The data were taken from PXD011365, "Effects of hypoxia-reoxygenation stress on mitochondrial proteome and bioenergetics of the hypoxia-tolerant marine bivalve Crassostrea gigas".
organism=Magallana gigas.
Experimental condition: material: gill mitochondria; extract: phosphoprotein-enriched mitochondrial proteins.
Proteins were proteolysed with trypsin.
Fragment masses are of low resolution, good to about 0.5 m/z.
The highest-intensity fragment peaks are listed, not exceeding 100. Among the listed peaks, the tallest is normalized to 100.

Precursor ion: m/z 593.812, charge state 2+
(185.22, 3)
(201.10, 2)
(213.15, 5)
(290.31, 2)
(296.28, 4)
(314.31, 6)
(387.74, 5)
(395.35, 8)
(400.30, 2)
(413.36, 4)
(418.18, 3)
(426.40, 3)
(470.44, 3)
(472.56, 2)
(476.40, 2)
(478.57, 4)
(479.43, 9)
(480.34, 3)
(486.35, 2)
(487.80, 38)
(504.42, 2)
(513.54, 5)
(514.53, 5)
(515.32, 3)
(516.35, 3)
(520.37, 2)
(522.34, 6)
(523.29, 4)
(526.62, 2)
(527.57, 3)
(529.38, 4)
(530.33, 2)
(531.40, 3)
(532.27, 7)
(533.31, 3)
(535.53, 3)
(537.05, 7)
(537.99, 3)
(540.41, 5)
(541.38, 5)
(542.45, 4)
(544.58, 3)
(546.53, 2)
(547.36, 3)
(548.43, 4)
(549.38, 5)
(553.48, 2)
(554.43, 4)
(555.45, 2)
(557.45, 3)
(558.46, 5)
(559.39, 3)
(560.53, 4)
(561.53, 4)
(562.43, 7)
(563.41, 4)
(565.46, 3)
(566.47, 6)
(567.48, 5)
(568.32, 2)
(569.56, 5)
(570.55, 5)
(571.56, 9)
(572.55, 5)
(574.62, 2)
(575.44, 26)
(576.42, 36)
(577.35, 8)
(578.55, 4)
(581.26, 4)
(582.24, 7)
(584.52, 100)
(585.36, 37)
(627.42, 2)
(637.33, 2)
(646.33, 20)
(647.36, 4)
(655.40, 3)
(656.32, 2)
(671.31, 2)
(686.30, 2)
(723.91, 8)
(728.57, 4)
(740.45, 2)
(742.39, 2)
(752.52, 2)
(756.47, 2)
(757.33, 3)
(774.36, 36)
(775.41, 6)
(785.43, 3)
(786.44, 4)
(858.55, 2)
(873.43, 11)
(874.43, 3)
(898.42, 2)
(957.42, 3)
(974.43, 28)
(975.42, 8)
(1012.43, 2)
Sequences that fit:
1. LVTVQNNQDR (0.99)
Mods: none
Share of listed intensity explained: 46%
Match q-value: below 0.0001
Residues the ladder does not order: L1-V2, Q8-R10
Fragment matches:
* 185.22 = a2
* 213.15 = b2
* 296.28 = b3-H2O
* 314.31 = b3
* 395.35 = b4-H2O
* 413.36 = b4
* 418.18 = y3
* 487.80 = y8²⁺
* 532.27 = y4
* 533.31 = y4 13C
* 541.38 = b5
* 584.52 = parent-H2O²⁺
* 646.33 = y5
* 647.36 = y5 13C
* 655.40 = b6
* 757.33 = y6-NH3
* 774.36 = y6
* 775.41 = y6 13C
* 873.43 = y7
* 874.43 = y7 13C
* 957.42 = y8-NH3
* 974.43 = y8
* 975.42 = y8 13C